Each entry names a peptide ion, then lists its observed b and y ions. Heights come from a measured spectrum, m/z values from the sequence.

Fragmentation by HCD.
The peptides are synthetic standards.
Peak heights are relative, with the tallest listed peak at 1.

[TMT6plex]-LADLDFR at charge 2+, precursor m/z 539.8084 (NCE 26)
322.187 , 1.00 "y2"
757.429 , 0.95 "b5"
529.318 , 0.15 "b3"
550.298 , 0.09 "y4"
175.119 , 0.07 "y1"
904.498 , 0.04 "b6"
343.254 , 0.02 "b1"
414.291 , 0.02 "b2"
642.402 , 0.02 "b4"
736.362 , 0.02 "y6"

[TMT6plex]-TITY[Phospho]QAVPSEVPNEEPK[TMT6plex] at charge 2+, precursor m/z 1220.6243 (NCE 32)
1086.543 , 1.00 "b7"
473.328 , 0.79 "y2"
1354.705 , 0.69 "y10"
942.509 , 0.66 "y6"
987.475 , 0.42 "b6"
444.302 , 0.15 "b2"
916.438 , 0.15 "b5"
331.218 , 0.11 "b1"
602.371 , 0.11 "y3"
1041.578 , 0.10 "y7"
1498.739 , 0.10 "b11"
545.350 , 0.08 "b3"
788.379 , 0.07 "b4"
731.414 , 0.06 "y4"
376.276 , 0.05 "y1"
1399.671 , 0.05 "b10"
1453.774 , 0.05 "y11"
1170.620 , 0.03 "y8"
1524.811 , 0.03 "y12"
1967.920 , 0.03 "b15"
845.457 , 0.02 "y5"
1257.652 , 0.02 "y9"
1652.869 , 0.02 "y13"

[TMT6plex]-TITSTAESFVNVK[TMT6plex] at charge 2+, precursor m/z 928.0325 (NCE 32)
376.276 , 1.00 "y1"
589.387 , 0.72 "y3"
331.218 , 0.62 "b1"
444.302 , 0.61 "b2"
933.509 , 0.47 "b7"
545.350 , 0.46 "b3"
922.556 , 0.43 "y6"
1411.763 , 0.41 "y11"
475.344 , 0.37 "y2"
1020.541 , 0.31 "b8"
1266.678 , 0.31 "b10"
688.456 , 0.30 "y4"
733.429 , 0.30 "b5"
1310.715 , 0.30 "y10"
804.466 , 0.29 "b6"
632.382 , 0.28 "b4"
1051.599 , 0.28 "y7"
1380.721 , 0.28 "b11"
1122.636 , 0.26 "y8"
1167.609 , 0.24 "b9"
1479.789 , 0.24 "b12"
1223.683 , 0.22 "y9"
835.524 , 0.21 "y5"
1524.847 , 0.18 "y12"

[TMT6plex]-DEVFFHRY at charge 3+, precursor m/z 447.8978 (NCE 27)
573.308 , 1.00 "b3"
622.310 , 0.85 "y4"
474.240 , 0.81 "b2"
475.241 , 0.78 "y3"
720.377 , 0.44 "b4"
769.378 , 0.38 "y5"
311.658 , 0.15 "y4 2+"
385.193 , 0.12 "y5 2+"
238.124 , 0.10 "y3 2+"
345.197 , 0.10 "b1"
338.182 , 0.08 "y2"
867.445 , 0.06 "b5"
868.446 , 0.04 "y6"
434.727 , 0.02 "y6 2+"
182.081 , 0.01 "y1"
499.248 , 0.01 "y7 2+"
580.806 , 0.01 "b7 2+"

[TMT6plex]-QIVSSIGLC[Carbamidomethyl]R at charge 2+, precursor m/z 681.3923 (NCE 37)
358.229 , 1.00 "b1"
175.119 , 0.60 "y1"
471.313 , 0.53 "b2"
1004.556 , 0.50 "y9"
891.472 , 0.45 "y8"
914.551 , 0.44 "b7"
744.445 , 0.35 "b5"
792.403 , 0.31 "y7"
570.381 , 0.29 "b3"
1027.635 , 0.15 "b8"
857.529 , 0.14 "b6"
505.255 , 0.11 "y4"
705.371 , 0.11 "y6"
335.150 , 0.07 "y2"
618.339 , 0.05 "y5"
448.234 , 0.03 "y3"

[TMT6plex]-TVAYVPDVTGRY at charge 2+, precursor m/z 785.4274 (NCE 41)
664.387 , 1.00 "b4"
501.323 , 0.99 "b3"
595.320 , 0.87 "y5"
331.218 , 0.82 "b1"
430.286 , 0.60 "b2"
763.455 , 0.39 "b5"
807.400 , 0.22 "y7"
395.204 , 0.19 "y3"
975.535 , 0.15 "b7"
1140.568 , 0.11 "y10"
182.081 , 0.07 "y1"
906.468 , 0.07 "y8"
338.182 , 0.06 "y2"
496.251 , 0.06 "y4"
1239.637 , 0.05 "y11"

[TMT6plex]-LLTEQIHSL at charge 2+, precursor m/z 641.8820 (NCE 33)
110.071 , 1.00 "H immonium"
927.571 , 0.76 "b6"
814.487 , 0.74 "b5"
532.819 , 0.70 "b7 2+"
356.193 , 0.53 "y3"
576.335 , 0.48 "b8 2+"
686.429 , 0.19 "b4"
343.254 , 0.08 "b1"
456.338 , 0.08 "b2"
557.386 , 0.08 "b3"
219.134 , 0.05 "y2"
469.277 , 0.03 "y4"
597.336 , 0.02 "y5"
940.510 , 0.02 "y8"
827.426 , 0.01 "y7"

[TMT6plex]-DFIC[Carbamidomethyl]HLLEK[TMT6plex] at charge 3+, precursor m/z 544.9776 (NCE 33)
451.723 , 1.00 "b5 2+"
618.402 , 0.88 "y3"
505.318 , 0.54 "y2"
765.380 , 0.45 "b4"
508.265 , 0.44 "b6 2+"
731.486 , 0.28 "y4"
376.276 , 0.23 "y1"
605.350 , 0.20 "b3"
564.807 , 0.12 "b7 2+"
434.776 , 0.11 "y5 2+"
492.266 , 0.07 "b2"
902.439 , 0.07 "b5"
629.329 , 0.05 "b8 2+"
345.197 , 0.03 "b1"
514.792 , 0.03 "y6 2+"
868.545 , 0.03 "y5"
644.868 , 0.01 "y8 2+"